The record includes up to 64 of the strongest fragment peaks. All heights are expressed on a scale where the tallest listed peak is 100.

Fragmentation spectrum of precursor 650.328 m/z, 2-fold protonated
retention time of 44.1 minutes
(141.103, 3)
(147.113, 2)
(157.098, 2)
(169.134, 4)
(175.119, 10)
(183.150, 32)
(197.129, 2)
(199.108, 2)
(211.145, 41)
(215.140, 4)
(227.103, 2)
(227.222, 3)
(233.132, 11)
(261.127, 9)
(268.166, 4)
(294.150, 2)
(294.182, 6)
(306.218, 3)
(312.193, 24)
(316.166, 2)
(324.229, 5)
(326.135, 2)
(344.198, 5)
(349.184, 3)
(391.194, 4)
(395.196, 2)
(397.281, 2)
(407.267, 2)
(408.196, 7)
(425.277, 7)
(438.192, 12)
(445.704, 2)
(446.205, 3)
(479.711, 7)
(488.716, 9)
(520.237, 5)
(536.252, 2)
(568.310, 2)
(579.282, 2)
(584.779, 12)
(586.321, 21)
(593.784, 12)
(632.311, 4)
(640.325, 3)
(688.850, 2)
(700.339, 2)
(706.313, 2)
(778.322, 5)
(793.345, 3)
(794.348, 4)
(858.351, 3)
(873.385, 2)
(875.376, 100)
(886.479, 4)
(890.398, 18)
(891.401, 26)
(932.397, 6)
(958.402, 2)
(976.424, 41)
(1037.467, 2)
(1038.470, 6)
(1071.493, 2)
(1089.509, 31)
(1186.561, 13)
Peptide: IPLTPEEESER, probability 99%
Theoretical neutral mass: 1298.6354 Da
Bond coverage: 8 of 10
Protein: Chromosomal protein D1 (si:ch211-288g17.3, A3KPI6)
Location: 81-91
Stretches of unproven order: S9-E10
Fragment assignments: 175.12 = y1 | 391.19 = y3 | 520.24 = y4 | 778.32 = y6 | 875.38 = y7 | 438.19 = y7++ | 976.42 = y8 | 488.72 = y8++ | 1089.51 = y9 | 1186.56 = y10 | 593.78 = y10++ | 211.15 = b2 | 324.23 = b3 | 425.28 = b4 | 858.35 = y7-NH3 | 479.71 = y8-H2O++ | 1071.49 = y9-H2O | 536.25 = y9-H2O++ | 584.78 = y10-H2O++ | 306.22 = b3-H2O | 407.27 = b4-H2O | 183.15 = a2 | 397.28 = a4 | 197.13 = int(LT-H2O) | 199.11 = int(TP) | 215.14 = int(LT) | 227.10 = int(PE) | 294.18 = int(PLT-H2O) | 312.19 = int(PLT)
Further peaks fit a co-eluting peptide: M(+15.99)LFPSGGQDSSR, 2+, precursor 649.30. Ions: 261.13 = b2 | 349.18 = y3 | 408.20 = b3 | 706.31 = y7 | 793.35 = y8 | 890.40 = y9 | 1037.47 = y10

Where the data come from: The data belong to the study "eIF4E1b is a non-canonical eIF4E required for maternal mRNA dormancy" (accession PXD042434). The analysed material came from Danio rerio. The digestion used trypsin. Fragmentation was done with HCD.